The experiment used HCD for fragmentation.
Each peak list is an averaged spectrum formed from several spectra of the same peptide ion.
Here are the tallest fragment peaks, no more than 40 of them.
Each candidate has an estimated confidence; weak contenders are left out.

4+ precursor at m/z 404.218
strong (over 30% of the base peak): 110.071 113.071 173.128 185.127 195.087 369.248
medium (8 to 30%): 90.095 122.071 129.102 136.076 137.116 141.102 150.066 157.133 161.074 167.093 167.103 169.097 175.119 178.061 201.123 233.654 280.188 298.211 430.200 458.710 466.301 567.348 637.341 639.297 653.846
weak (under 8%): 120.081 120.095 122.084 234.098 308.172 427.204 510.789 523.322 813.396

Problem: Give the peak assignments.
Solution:
mz,ion
185.127,y1 +R[Label:13C(6)15N(4)]
298.211,y2 +I
369.248,y3 +A
466.301,y4 +P
233.654,y4++
567.348,y5 +T
653.846,y11++
308.172,b3 +IGH
141.102,int PA-CO
167.093,int GH-CO
169.097,int PA
173.128,int TV-CO
195.087,int GH
201.123,int TV
110.071,imm(H)

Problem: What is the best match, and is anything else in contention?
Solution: IGHTVER[Label:13C(6)15N(4)]EDTPAIR[Label:13C(6)15N(4)]
ID confidence: 99%